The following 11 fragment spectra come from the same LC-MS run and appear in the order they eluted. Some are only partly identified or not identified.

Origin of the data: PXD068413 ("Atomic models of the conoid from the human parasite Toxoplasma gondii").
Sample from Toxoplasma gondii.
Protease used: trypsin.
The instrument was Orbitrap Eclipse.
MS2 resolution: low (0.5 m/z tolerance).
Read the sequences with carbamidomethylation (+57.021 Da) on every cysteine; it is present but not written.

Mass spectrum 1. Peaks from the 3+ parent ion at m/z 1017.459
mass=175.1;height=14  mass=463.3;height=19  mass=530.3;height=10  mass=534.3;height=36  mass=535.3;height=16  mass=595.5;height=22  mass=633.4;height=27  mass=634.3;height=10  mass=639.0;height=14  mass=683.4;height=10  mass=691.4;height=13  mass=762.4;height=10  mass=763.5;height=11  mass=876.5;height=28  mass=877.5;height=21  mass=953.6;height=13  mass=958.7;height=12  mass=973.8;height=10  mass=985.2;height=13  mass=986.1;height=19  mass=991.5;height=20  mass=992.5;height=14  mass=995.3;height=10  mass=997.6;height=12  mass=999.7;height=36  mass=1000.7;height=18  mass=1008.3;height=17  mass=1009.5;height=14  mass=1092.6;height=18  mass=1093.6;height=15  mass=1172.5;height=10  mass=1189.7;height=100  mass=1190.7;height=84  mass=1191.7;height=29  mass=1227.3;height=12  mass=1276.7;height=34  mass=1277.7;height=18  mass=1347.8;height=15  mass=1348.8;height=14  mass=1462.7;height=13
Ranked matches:
#1 TSN[+0.9840]GPQNGKETLEETDASPTDNEVASNSR via the M+1 peak (35%)
#2 TSNGPQNGKETLEETDASPTDNEVASNSR via the M+2 peak (30%)
#3 TSNGPQN[+0.9840]GKETLEETDASPTDNEVASNSR via the M+1 peak (20%)
#4 something unlisted (15%)
A deamidated peptide is hard to tell from a heavier isotope of the unmodified one.
Protein match: Serine/threonine-protein phosphatase (TGME49_251850, S8GAA8)
Species: Toxoplasma gondii
Ions assigned, taking the likeliest candidate: 175.1 y1; 463.3 y4; 534.3 y5; 535.3 y5+i; 595.5 y11^2; 633.4 y6; 634.3 y6+i; 639.0 y12^2; 683.4 b7-17; 762.4 y7; 876.5 y8; 991.5 y9; 992.5 y9+i; 997.6 b10-17; 1092.6 y10; 1093.6 y10+i; 1172.5 y11-17; 1189.7 y11; 1190.7 y11+i; 1276.7 y12; 1277.7 y12+i; 1347.8 y13; 1348.8 y13+i; 1462.7 y14

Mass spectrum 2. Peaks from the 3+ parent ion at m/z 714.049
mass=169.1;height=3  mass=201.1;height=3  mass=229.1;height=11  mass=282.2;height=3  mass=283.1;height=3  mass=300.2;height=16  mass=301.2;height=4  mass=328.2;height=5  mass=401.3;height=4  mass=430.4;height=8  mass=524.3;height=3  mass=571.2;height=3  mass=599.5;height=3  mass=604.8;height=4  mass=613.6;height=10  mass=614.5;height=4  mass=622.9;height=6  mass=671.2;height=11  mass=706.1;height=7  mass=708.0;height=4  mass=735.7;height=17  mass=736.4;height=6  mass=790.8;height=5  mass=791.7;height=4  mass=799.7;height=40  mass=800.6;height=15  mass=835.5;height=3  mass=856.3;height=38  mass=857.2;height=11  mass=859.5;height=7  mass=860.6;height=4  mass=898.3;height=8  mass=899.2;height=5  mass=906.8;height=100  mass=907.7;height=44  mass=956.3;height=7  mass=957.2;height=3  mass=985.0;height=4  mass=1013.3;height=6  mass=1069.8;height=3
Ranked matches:
#1 GGGGVTLQEDRPLPYQAKPR via the M+1 peak (85%)
#2 GGGGVTLQ[+0.9840]EDRPLPYQAKPR (10%)
A deamidated peptide is hard to tell from a heavier isotope of the unmodified one.
Chemical formula: C93H151N29O29
Explained intensity: 67%
Protein match: Uncharacterized protein (TGME49_293540, A0A125YQW3)
Species: Toxoplasma gondii
Ions assigned, taking the likeliest candidate: 229.1 b4; 300.2 a5 or y5^2; 328.2 b5; 401.3 a6; 430.4 y7^2; 524.3 b7-18; 599.5 y5; 613.6 y10^2; 671.2 y11^2; 708.0 prec-18^3; 735.7 y12^2; 799.7 y13^2; 856.3 y14^2; 859.5 y7; 860.6 y7+i; 906.8 y15^2; 956.3 y16^2; 1013.3 y18^2; 1069.8 y9

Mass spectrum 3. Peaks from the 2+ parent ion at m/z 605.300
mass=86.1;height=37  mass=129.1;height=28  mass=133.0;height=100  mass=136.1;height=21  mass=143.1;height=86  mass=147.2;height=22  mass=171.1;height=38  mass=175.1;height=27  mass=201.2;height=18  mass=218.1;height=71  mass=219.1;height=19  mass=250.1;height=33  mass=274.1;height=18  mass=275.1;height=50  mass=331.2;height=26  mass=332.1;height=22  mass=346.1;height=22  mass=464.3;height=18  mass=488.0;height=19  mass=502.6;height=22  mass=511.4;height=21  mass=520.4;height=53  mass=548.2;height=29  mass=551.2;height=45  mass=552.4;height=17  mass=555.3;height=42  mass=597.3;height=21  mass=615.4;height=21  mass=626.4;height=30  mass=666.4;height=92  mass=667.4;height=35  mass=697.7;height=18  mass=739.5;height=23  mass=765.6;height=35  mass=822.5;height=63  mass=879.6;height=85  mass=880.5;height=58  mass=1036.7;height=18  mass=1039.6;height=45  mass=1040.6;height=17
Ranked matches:
#1 GLCGGVN[+0.9840]SFVAK (98%)
Chemical formula: C52H84N14O17S
Explained intensity: 61%
Protein match: ATP synthase subunit gamma, mitochondrial (TGME49_231910, A0A125YUH1)
Species: Toxoplasma gondii
Ions assigned: 86.1 imm(L/I); 129.1 y1-18; 143.1 a2; 147.2 y1; 171.1 b2; 201.2 y2-17; 218.1 y2; 331.2 b3; 464.3 y4; 511.4 y10-18^2; 520.4 y10^2; 551.2 y5; 666.4 y6; 667.4 y6+i; 765.6 y7; 822.5 y8; 879.6 y9; 880.5 y9+i; 1039.6 y10; 1040.6 y10+i

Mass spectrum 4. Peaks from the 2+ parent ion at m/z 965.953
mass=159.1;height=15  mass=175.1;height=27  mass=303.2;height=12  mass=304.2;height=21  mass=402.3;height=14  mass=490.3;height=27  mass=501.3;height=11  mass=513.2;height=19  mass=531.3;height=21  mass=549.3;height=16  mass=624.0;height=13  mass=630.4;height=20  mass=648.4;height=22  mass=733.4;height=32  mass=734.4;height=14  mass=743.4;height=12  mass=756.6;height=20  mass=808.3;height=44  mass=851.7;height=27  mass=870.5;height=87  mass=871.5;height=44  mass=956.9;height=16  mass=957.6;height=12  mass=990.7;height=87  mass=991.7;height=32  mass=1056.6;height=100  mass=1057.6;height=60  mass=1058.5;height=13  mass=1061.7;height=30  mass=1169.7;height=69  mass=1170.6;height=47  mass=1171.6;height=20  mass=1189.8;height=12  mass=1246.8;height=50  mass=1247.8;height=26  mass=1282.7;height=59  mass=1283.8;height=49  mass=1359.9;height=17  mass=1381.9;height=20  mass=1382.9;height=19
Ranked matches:
#1 SASSSEVLLWHNEGEER via the M+1 peak (99%)
Chemical formula: C81H124N24O31
Explained intensity: 63%
Protein match: NLI interacting factor family phosphatase (TGME49_202550, S8F348)
Species: Toxoplasma gondii
Ions assigned: 175.1 y1; 304.2 y2; 402.3 b5-18; 490.3 y4; 531.3 b6-18; 549.3 b6; 630.4 b7-18; 648.4 b7; 733.4 y6; 734.4 y6+i; 743.4 b8-18; 870.5 y7; 871.5 y7+i; 956.9 prec-18^2; 1056.6 y8; 1057.6 y8+i; 1169.7 y9; 1170.6 y9+i; 1282.7 y10; 1283.8 y10+i; 1381.9 y11; 1382.9 y11+i

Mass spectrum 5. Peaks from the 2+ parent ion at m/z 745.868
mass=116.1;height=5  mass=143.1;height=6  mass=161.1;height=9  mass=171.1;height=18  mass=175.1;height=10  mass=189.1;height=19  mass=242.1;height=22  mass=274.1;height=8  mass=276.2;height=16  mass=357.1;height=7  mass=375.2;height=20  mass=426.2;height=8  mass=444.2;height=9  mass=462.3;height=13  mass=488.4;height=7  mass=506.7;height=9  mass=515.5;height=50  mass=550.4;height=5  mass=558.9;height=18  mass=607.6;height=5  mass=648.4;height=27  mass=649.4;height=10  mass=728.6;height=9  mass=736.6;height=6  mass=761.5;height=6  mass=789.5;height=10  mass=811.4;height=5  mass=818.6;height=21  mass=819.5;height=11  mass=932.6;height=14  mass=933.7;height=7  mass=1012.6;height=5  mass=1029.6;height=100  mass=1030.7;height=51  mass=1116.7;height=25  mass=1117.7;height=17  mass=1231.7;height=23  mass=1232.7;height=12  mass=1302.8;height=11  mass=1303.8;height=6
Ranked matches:
#1 STADSPNGLCLVTR (99%)
Chemical formula: C60H103N19O23S
Explained intensity: 89%
Protein match: Peroxiredoxin PRX3 (PRX3, A0A125YZK4)
Species: Toxoplasma gondii
Ions assigned: 161.1 a2; 171.1 b2-18; 175.1 y1; 189.1 b2; 242.1 b3-18; 276.2 y2; 357.1 b4-18; 375.2 b4 or y3; 444.2 b5-18; 462.3 b5; 488.4 y4; 515.5 y9^2; 558.9 y10^2; 607.6 y11-18^2; 648.4 y5; 649.4 y5+i; 761.5 y6; 818.6 y7; 819.5 y7+i; 932.6 y8; 933.7 y8+i; 1012.6 y9-17; 1029.6 y9; 1030.7 y9+i; 1116.7 y10; 1117.7 y10+i; 1231.7 y11; 1232.7 y11+i; 1302.8 y12; 1303.8 y12+i

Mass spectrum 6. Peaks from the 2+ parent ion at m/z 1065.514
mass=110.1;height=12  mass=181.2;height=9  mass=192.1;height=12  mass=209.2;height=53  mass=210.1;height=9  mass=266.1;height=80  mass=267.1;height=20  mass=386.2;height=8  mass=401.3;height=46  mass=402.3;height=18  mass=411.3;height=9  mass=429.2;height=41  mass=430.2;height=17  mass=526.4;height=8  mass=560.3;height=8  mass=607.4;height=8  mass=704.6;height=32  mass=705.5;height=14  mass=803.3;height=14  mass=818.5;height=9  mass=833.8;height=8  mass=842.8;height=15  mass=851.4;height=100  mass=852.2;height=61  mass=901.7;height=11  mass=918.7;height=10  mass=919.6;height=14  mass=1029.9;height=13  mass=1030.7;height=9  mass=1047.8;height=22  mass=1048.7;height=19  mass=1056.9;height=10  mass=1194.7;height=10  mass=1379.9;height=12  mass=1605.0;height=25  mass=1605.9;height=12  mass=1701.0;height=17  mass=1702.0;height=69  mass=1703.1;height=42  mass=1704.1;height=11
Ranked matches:
#1 AHGYPPQNAFQ[+0.9840]TLGSHEFK (70%)
#2 AHGYPPQNAFQTLGSHEFK via the M+1 peak (15%)
#3 something unlisted (15%)
A deamidated peptide is hard to tell from a heavier isotope of the unmodified one.
Protein match: Rhoptry kinase family protein ROP40 (Incomplete catalytic triad) (ROP40, S8G8N6)
Species: Toxoplasma gondii
Ions assigned, taking the likeliest candidate: 110.1 imm(H); 181.2 a2; 209.2 b2; 266.1 b3; 401.3 a4; 411.3 b4-18; 429.2 b4; 526.4 b5; 560.3 y4; 704.6 y6; 705.5 y6+i; 803.3 y14^2; 842.8 y15-18^2; 851.4 y15^2; 901.7 y8-17; 918.7 y8; 919.6 b9-17; 1047.8 y9; 1048.7 y9+i; 1056.9 prec-18^2; 1194.7 y10; 1379.9 y12; 1605.0 y14; 1605.9 y14+i; 1702.0 y15; 1703.1 y15+i

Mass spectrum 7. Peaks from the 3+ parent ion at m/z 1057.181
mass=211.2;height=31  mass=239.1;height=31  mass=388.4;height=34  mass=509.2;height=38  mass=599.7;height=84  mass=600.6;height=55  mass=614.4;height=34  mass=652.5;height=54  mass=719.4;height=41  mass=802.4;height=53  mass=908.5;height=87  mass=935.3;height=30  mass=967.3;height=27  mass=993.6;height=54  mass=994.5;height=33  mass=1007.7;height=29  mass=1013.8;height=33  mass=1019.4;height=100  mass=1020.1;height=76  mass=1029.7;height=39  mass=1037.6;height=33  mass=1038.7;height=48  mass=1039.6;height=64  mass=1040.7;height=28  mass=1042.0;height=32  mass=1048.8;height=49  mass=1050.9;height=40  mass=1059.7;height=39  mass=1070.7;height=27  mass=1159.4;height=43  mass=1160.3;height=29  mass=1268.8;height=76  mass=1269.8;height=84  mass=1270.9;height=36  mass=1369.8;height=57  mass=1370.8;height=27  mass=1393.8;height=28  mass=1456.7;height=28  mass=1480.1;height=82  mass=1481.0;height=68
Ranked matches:
#1 LPPWQETPFSPGKGDTQDSAQVSTPSGTPR via the M+1 peak (60%)
#2 something unlisted (40%)
Ions assigned: 211.2 b2; 614.4 y6; 802.4 y8; 993.6 y20^2; 1019.4 y29^3; 1029.7 y10; 1050.9 prec-18^3; 1070.7 b20^2; 1159.4 y23^2; 1480.1 y28^2

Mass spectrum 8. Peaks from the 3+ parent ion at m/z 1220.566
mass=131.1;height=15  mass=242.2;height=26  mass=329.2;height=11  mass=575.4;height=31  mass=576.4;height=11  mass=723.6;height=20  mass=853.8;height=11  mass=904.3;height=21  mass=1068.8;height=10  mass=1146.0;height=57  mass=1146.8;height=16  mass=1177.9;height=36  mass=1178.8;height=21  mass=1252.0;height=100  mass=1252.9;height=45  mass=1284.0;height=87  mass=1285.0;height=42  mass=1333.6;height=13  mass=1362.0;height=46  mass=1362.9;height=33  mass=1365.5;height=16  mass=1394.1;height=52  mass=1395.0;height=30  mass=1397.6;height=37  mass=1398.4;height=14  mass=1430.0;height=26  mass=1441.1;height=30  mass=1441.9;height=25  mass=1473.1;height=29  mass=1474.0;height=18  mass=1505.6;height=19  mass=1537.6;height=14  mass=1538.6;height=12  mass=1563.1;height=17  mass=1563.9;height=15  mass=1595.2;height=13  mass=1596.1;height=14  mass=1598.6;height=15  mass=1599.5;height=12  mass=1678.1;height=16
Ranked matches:
#1 LQSAADESAGYPDAM[+15.9949]SLETFIGQQ[+0.9840]EGGGAADRFPR (45%)
#2 LQSAADESAGYPDAM[+15.9949]SLETFIGQ[+0.9840]QEGGGAADRFPR (40%)
#3 LQSAADESAGYPDAM[+15.9949]SLETFIGQQEGGGAADRFPR via the M+1 peak (5%)
A deamidated peptide is hard to tell from a heavier isotope of the unmodified one.
Protein match: Uncharacterized protein (TGME49_232780, S8F2L4)
Species: Toxoplasma gondii
Ions assigned, taking the likeliest candidate: 242.2 b2; 329.2 b3; 575.4 y4; 576.4 y4+i; 904.3 y17^2; 1068.8 y20^2; 1177.9 y22^2; 1284.0 y24^2; 1365.5 y25^2; 1394.1 y26^2; 1430.0 y27^2; 1441.1 b29-18^2; 1473.1 y28^2; 1505.6 b15-18; 1537.6 y29^2; 1595.2 y30^2

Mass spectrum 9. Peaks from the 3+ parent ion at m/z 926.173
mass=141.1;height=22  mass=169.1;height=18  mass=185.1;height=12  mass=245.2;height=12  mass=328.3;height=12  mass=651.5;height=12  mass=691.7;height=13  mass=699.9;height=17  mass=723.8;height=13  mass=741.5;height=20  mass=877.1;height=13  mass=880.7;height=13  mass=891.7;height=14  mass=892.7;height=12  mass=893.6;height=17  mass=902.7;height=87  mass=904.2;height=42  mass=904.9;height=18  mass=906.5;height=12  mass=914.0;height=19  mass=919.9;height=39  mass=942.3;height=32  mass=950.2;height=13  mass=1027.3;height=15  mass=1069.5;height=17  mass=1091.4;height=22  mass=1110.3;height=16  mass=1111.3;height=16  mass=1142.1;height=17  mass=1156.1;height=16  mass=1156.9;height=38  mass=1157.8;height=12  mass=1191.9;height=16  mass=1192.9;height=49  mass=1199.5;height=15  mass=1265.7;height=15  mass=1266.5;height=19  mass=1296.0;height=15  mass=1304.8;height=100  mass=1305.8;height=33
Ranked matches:
#1 APPLDTGAAVLSATDVLQGGELRPASLR via the M+1 peak (85%)
#2 something unlisted (15%)
Chemical formula: C120H203N35O40
Explained intensity: 29%
Protein match: tRNA ligases class II (D, K and N) domain-containing protein (TGME49_220350, S8GGZ1)
Species: Toxoplasma gondii
Ions assigned: 141.1 a2; 169.1 b2; 880.7 b19-18^2; 893.6 b10; 919.9 prec-18^3; 942.3 y18^2; 1027.3 y20^2; 1091.4 y22^2; 1142.1 y23^2; 1156.9 b24-18^2; 1199.5 y24^2; 1265.7 b14

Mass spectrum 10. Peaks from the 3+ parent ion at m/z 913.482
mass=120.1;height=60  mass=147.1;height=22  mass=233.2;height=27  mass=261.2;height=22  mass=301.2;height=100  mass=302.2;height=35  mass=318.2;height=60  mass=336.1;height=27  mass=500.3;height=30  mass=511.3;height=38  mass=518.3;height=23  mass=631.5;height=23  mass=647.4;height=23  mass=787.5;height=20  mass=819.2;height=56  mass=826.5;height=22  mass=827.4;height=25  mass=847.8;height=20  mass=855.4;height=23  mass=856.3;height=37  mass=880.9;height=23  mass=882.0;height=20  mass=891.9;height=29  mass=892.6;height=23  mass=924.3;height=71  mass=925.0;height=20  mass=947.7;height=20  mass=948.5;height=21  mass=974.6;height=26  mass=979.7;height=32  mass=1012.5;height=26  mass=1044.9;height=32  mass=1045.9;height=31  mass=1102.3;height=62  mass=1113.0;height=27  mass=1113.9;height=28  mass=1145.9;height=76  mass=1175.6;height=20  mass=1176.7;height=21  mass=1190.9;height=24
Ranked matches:
#1 STFLSLLEPLPHQVYADM[+15.9949]PAPIPGK via the M+1 peak (90%)
Chemical formula: C127H197N29O36S
Explained intensity: 46%
Protein match: Transmembrane protein (TGME49_278960, A0A125YMC3)
Species: Toxoplasma gondii
Ions assigned: 120.1 imm(F); 147.1 y1; 301.2 y3; 318.2 b3-18; 336.1 b3; 511.3 y5; 518.3 b5-18; 819.2 y15^2; 826.5 y8; 924.3 y17^2; 947.7 b17-18^2; 1012.5 y10; 1044.9 y19^2; 1113.9 b20^2; 1175.6 y11

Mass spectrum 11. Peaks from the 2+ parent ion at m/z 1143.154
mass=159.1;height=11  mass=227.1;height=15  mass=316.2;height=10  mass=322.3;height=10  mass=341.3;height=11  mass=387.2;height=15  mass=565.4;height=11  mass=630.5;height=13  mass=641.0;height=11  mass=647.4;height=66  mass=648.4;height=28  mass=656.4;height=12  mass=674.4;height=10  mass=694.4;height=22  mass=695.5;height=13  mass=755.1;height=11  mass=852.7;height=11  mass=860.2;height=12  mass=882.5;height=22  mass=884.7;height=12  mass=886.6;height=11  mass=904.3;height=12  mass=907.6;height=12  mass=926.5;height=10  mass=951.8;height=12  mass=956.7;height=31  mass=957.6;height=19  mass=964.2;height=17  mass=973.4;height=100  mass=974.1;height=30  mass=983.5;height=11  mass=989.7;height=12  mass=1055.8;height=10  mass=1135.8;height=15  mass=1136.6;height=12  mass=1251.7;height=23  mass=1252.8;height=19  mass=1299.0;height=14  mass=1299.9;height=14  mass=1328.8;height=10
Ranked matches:
#1 EPLPPGTLVEPVVPLVPFAANK via the M+1 peak (90%)
Chemical formula: C109H174N24O29
Explained intensity: 53%
Protein match: Omega secalin, putative (TGME49_231960, S8EZU9)
Species: Toxoplasma gondii
Ions assigned: 227.1 b2; 322.3 b3-18; 647.4 y6; 648.4 y6+i; 674.4 b7-18; 886.6 b9-18; 904.3 b9; 956.7 y9; 957.6 y9+i; 964.2 y19-18^2; 973.4 y19^2; 1055.8 y10; 1251.7 y12; 1252.8 y12+i; 1328.8 b13